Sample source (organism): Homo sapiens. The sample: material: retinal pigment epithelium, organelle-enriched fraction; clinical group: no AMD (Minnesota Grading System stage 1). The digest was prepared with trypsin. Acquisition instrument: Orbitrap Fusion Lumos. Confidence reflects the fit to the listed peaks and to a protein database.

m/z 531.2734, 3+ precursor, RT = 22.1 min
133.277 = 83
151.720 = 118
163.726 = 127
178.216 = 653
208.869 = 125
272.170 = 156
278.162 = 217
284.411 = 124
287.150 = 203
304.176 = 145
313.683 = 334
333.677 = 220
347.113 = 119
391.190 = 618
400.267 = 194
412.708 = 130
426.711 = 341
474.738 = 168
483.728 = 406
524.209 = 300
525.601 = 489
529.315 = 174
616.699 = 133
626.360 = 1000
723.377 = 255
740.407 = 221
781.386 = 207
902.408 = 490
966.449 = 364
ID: FRPHQDANPEKPR
Estimated confidence: 0.99
Calculated monoisotopic mass: 1590.8015 Da; Cleavages seen: 8 of 12; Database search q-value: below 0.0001; Observed mass: 1590.798 Da; Order taken from the database: F1-R2, P3-Q5, P12-R13
What each peak is:
y2	272.170
y3	400.267
y4	529.315
y5	626.360
y5++	313.683
y6	740.407
b2	304.176
b5++	333.677
b6	781.386
b6++	391.190
b7++	426.711
b8	966.449
b8++	483.728
y6-NH3	723.377
b2-NH3	287.150
precursor-NH3+++	525.601